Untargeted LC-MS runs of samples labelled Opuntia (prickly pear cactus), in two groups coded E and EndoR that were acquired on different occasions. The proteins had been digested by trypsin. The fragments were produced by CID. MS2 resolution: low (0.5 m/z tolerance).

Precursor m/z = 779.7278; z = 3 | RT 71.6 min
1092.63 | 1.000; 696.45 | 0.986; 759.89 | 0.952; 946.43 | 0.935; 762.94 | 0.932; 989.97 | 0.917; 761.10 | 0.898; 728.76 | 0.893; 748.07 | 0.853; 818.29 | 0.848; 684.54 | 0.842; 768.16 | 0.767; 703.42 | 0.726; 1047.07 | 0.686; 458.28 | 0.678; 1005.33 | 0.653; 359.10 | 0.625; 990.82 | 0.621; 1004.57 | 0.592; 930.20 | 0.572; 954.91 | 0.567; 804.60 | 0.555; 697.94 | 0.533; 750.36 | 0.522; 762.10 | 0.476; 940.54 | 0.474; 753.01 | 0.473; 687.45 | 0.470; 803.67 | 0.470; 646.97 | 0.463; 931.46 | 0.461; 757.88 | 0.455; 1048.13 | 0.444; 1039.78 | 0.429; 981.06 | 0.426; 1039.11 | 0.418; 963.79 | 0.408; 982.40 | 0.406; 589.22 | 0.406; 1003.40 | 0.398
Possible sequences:
  GYFIHPTIFTDVQDNMVIAR (0.90)
Modifications: none
Theoretical neutral mass: 2336.1623 Da
Mass error: -0.3 ppm
Intensity explained: 28%
Bonds covered: 7 of 19
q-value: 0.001
Residues whose order the peaks leave open: G1-D11, I18-R20
Labelled peaks: 359.10 [y3]; 458.28 [y4]; 589.22 [y5]; 646.97 [b11^2]; 696.45 [b12^2]; 703.42 [y6]; 818.29 [y7]; 940.54 [b16^2]; 946.43 [y8]; 989.97 [b17^2]